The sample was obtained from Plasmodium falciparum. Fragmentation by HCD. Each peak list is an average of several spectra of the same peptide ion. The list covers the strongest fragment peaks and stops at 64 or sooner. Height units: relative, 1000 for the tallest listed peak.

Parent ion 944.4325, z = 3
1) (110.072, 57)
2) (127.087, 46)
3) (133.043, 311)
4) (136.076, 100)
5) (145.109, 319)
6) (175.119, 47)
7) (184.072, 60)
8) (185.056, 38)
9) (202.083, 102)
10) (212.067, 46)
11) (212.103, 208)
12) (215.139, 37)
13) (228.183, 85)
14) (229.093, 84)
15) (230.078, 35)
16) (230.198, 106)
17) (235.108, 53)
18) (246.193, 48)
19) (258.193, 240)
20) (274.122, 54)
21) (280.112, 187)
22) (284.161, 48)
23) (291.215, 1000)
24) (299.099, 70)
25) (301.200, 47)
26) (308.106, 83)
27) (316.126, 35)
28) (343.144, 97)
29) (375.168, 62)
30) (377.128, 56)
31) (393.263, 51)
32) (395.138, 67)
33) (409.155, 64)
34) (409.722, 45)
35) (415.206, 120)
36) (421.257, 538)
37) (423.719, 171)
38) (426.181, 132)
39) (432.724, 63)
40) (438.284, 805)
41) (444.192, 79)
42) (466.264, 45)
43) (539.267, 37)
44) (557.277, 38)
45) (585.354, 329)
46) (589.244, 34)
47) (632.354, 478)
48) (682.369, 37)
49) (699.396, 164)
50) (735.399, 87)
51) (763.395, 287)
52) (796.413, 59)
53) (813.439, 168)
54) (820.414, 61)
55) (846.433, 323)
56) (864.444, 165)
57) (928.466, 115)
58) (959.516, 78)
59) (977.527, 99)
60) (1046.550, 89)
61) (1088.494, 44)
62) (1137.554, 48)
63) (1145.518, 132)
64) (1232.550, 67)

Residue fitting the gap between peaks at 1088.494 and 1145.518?
Observed 57.024, residue mass 57.021, matched to glycine (G).

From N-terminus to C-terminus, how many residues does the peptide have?
A total of 21 residues.

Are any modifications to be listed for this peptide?
Yep: an iTRAQ 4-plex tag on the N-terminus, carbamidomethylation on C8, carbamidomethylation on C15 and an iTRAQ 4-plex tag on K21.

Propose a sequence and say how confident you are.
[iTRAQ4plex]-LYPNMTLC[Carbamidomethyl]FSNNSGC[Carbamidomethyl]DNNFFK[iTRAQ4plex]
ID confidence: 99%

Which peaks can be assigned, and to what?
  133.043 immonium C(cam)
  136.076 immonium Y
  145.109 tag ion
  184.072 int SN-H2O
  202.083 int SN
  212.103 int PN
  215.139 int TL
  229.093 int NN
  230.078 int DN
  230.198 a1
  235.108 int FS
  258.193 b1
  274.122 int LC[Carbamidomethyl]
  280.112 int C[Carbamidomethyl]F-CO
  291.215 y1
  308.106 int C[Carbamidomethyl]F
  316.126 int SNN
  343.144 int PNM
  375.168 int YPN
  377.128 int C[Carbamidomethyl]FS-H2O
  393.263 a2
  395.138 int C[Carbamidomethyl]FS
  421.257 b2
  438.284 y2
  444.192 int PNMT
  557.277 int PNMTL
  585.354 y3
  632.354 b4
  682.369 y4-NH3
  699.396 y4
  735.399 a5
  763.395 b5
  796.413 y5-NH3
  813.439 y5
  846.433 b6-H2O
  864.444 b6
  928.466 y6
  959.516 b7-H2O
  977.527 b7
  1088.494 y7
  1137.554 b8
  1145.518 y8
  1232.550 y9

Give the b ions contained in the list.
b1, b2, b4, b5, b6, b7 and b8.

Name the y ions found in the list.
y1, y2, y3, y4, y5, y6, y7, y8 and y9.

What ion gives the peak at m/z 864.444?
The ion b6 accounts for m/z 864.444: the first 6 residues (LYPNMT), charge 1+.